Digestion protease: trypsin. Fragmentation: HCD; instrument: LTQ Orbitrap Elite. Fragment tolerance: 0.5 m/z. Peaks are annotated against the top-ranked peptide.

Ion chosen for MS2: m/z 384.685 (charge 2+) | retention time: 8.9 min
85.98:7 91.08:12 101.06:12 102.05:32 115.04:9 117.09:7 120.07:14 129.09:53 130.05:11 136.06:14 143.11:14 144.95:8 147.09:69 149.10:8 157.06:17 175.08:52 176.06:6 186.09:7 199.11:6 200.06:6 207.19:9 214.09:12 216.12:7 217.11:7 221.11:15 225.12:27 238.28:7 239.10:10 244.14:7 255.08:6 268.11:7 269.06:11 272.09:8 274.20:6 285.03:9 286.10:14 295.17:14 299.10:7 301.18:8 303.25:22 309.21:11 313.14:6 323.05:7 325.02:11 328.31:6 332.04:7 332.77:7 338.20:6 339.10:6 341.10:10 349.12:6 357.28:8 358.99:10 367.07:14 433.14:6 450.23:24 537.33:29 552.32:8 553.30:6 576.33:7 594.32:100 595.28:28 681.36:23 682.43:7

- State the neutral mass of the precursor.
  767.355 Da = 2 × (m/z − 1.00728).

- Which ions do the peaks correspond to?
  120.07: immonium F | 147.09: a2 | 157.06: b2-H2O | 175.08: b2 or y1 | 214.09: b3-H2O | 301.18: b4-H2O | 303.25: y2 | 450.23: y3 | 537.33: y4 | 594.32: y5 | 595.28: y5 isotope | 681.36: y6 | 682.43: y6 isotope

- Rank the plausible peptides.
  SSGSFQR (firm)

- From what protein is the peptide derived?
  Heat shock protein, Hsp20 family (DVU_2441, Q729B1, Nitratidesulfovibrio vulgaris), residues 89 to 95.

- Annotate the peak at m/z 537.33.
  The annotation at m/z 537.33 is y4, which stands for the last 4 residues (SFQR), charge 1+.

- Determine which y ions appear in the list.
  y2, y3, y4, y5 and y6.